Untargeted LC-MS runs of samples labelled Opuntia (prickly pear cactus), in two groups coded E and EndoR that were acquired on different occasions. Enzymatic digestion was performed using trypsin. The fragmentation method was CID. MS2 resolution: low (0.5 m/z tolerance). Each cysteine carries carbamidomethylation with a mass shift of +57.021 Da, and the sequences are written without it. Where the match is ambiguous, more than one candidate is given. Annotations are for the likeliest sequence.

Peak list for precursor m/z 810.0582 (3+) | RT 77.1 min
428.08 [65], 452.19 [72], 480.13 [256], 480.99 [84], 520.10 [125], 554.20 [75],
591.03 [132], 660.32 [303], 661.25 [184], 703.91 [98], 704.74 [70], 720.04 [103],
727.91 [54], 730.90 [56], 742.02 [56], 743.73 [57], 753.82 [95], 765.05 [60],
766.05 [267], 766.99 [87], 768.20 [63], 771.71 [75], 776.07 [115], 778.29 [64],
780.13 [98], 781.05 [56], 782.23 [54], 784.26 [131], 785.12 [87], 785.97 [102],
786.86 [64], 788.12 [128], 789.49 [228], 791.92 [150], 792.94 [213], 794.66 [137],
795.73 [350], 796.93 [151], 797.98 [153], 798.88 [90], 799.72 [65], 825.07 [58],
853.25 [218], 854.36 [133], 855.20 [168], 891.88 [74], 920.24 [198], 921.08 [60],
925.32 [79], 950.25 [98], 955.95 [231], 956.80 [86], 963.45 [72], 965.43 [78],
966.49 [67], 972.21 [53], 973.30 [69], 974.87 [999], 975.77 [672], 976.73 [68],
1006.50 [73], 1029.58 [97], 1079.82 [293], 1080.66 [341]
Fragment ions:
y18(2+)	974.87
y20(2+) +PL	1079.82
b5	480.13
b10	950.25
b18(2+)	963.45
y4-H2O	428.08
y8 or y14-H2O(2+)	788.12
b5+i	480.99
Top candidate: GLVPLPGSNDESWCQGLDGLASR [90%]
Elemental formula: C103H162N30O36S
Monoisotopic mass: 2427.1489 Da
Bond coverage: 4 of 22
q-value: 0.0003
Neutral mass: 2427.153 Da
Order taken from the database: G1-V3, P4-L5, P6-D10, E11-D18, G19-R23